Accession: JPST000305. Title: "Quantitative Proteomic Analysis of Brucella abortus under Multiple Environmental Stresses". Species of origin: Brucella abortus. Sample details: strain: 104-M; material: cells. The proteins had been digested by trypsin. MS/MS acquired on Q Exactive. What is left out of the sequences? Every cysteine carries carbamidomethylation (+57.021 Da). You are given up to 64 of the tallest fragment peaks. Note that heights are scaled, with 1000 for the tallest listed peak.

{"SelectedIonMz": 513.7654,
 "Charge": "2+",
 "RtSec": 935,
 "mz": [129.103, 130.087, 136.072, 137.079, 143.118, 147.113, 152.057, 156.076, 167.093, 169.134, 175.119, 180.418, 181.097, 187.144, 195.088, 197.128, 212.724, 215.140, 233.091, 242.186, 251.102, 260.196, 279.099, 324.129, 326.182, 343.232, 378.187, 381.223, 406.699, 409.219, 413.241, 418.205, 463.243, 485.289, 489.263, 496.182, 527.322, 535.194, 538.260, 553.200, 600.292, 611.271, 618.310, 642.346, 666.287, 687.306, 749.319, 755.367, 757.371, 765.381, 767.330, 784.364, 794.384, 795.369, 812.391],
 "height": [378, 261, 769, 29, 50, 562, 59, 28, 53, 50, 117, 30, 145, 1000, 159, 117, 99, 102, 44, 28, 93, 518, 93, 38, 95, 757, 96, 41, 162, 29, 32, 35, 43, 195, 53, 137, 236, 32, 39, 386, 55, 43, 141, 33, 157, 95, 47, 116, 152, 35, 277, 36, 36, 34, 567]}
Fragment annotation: y_1 +K = 147.113, y_2 +L = 260.196, y_4 +ND = 489.263, y_5 +E = 618.310, y_6 +H = 755.367, y_6 2+ = 378.187, y_7 +G = 812.391, y_7 2+ = 406.699, y_8 2+ +L = 463.243, b_2 +TL = 215.140, b_4 +GH = 409.219, b_5 +E = 538.260, b_7 +ND = 767.330, y_1-H2O = 129.103, y_1-NH3 = 130.087, y_2-H2O = 242.186, y_5-H2O = 600.292, y_7-H2O = 794.384, y_7-NH3 = 795.369, b_2-H2O = 197.128, b_7-H2O = 749.319, a_2 = 187.144, a_4 = 381.223, internal GH-CO = 167.093, internal GH = 195.088, internal GHE = 324.129, internal HEND = 496.182
Sequences that fit:
1) TLGHENDLK	99%
Theoretical neutral mass: 1025.5142 Da
Error: +2.0 ppm
Cleavages seen: 7 of 8
Order not fixed by the main ion series: N6-D7